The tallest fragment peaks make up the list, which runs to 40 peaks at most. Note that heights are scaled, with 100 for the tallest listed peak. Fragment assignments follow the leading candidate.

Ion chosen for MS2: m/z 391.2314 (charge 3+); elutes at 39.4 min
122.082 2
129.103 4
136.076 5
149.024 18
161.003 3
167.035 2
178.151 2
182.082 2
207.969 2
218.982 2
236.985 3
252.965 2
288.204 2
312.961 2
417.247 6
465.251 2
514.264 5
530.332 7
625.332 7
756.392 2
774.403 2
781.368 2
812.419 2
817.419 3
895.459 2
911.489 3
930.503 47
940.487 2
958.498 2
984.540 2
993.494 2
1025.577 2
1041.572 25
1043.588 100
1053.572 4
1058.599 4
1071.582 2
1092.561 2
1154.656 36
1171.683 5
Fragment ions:
- 288.204: y(2)
- 417.247: y(3)
- 514.264: int LRED
- 530.332: y(4)
- 625.332: b(5)-NH3
- 756.392: y(6)-H2O
- 774.403: y(6)
- 930.503: y(7)
- 1025.577: y(8)-H2O
- 1043.588: y(8)
- 1171.683: precursor
Putative IDs:
1) KLREDLERL [secure, 99%]
Molecular formula: C50H90N16O16 | Monoisotopic mass: 1170.6721 Da | Bond coverage: 6 of 8 | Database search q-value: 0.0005

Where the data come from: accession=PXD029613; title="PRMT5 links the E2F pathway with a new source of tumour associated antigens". The sample under study is from Homo sapiens. Recorded for this sample: strain: HCT116; material: colon cancer cells. Take into account that no protease digestion was applied to these peptides. The measurements were made on Orbitrap Fusion Lumos.